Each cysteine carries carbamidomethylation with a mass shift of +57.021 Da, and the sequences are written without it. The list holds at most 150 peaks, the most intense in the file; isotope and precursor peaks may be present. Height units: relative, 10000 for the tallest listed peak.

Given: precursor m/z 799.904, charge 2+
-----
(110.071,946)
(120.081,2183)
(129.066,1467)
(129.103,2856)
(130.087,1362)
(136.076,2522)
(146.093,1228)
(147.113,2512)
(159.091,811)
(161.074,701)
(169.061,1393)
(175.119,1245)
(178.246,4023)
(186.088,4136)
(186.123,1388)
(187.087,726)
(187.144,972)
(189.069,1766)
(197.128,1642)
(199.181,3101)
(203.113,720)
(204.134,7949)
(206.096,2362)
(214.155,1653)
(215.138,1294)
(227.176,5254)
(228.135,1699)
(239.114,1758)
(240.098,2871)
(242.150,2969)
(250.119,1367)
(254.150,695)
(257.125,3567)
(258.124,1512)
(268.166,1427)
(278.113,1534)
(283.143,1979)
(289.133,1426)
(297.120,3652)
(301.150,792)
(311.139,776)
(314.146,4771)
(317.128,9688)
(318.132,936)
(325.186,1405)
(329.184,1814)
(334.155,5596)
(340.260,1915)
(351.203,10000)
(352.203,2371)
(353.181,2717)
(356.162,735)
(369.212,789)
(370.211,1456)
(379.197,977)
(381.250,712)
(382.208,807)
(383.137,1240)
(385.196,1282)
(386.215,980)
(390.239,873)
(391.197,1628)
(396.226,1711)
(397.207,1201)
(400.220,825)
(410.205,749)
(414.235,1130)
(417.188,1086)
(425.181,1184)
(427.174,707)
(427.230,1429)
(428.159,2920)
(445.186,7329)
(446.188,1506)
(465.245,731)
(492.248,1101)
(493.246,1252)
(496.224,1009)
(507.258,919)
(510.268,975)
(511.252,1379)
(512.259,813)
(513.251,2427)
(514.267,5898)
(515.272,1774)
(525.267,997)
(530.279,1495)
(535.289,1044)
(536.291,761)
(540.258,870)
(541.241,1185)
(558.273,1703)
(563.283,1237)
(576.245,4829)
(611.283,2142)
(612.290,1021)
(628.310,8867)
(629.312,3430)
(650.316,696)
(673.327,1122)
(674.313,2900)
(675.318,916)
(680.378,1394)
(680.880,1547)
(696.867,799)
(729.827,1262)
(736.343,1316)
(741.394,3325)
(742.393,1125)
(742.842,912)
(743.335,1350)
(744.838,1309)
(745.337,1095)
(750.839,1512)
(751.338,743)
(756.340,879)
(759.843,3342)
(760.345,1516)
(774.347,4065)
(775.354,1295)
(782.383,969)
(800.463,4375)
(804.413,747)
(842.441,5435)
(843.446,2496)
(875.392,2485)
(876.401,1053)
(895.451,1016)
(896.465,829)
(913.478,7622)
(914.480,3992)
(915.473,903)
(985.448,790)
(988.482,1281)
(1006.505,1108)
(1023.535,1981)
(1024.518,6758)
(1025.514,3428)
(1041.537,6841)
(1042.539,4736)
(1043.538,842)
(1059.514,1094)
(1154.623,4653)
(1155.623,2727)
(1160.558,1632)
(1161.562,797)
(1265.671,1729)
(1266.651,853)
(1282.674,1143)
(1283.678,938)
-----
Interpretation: MGQQIQATINYFGK, probability 99%
Elemental formula: C71H111N19O21S | Bonds covered: 12 of 13 | From protein: non-specific serine/threonine protein kinase (Moth_0912, Q2RK10) | Protein positions: 581-594 | Species: Moorella thermoacetica | Neutral mass: 1597.793 Da | Order not shown by the fragments: M1-G2
Peak assignments:
- 120.081: imm F
- 129.103: y_1-H2O
- 130.087: y_1-NH3
- 136.076: imm Y
- 147.113: y_1
- 161.074: a_2
- 186.088: internal-GQ
- 186.123: y_2-H2O
- 187.144: internal-TI-CO
- 189.069: b_2
- 197.128: internal-TI-H2O
- 204.134: y_2
- 214.155: internal-QI-CO
- 215.138: internal-TI
- 228.135: internal-IN
- 242.150: internal-QI
- 250.119: internal-NY-CO
- 257.125: internal-QQ
- 278.113: internal-NY
- 283.143: internal-YF-CO
- 289.133: a_3
- 301.150: internal-QAT
- 311.139: internal-YF
- 314.146: internal-GQQ
- 317.128: b_3
- 318.132: b_3 iso1
- 329.184: internal-TIN
- 351.203: y_3
- 352.203: y_3 iso1
- 370.211: internal-QQI
- 391.197: internal-INY
- 400.220: internal-ATIN
- 414.235: internal-IQAT
- 425.181: internal-NYF
- 427.174: b_4-H2O
- 427.230: internal-GQQI
- 428.159: b_4-NH3
- 445.186: b_4
- 446.188: b_4 iso1
- 492.248: internal-TINY
- 514.267: y_4
- 515.272: y_4 iso1
- 530.279: a_5
- 540.258: b_5-H2O
- 541.241: b_5-NH3
- 558.273: b_5
- 611.283: y_5-NH3
- 612.290: y_5-NH3 iso1
- 628.310: y_5
- 629.312: y_5 iso1
- 696.867: y_12-H2O(2+)
- 741.394: y_6
- 742.393: y_6 iso1
- 842.441: y_7
- 843.446: y_7 iso1
- 913.478: y_8
- 914.480: y_8 iso1
- 1023.535: y_9-H2O
- 1024.518: y_9-NH3
- 1025.514: y_9-NH3 iso1
- 1041.537: y_9
- 1042.539: y_9 iso1
- 1043.538: y_9 iso2
- 1154.623: y_10
- 1155.623: y_10 iso1
- 1282.674: y_11
- 1283.678: y_11 iso1

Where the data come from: The sample was taken from Moorella thermoacetica ATCC 39073. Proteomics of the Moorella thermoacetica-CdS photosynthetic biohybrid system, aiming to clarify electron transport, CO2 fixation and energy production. Conditions of this sample: strain: ATCC 39073. Digest: trypsin. The spectra come from Orbitrap Fusion Lumos, and fragmentation was by HCD.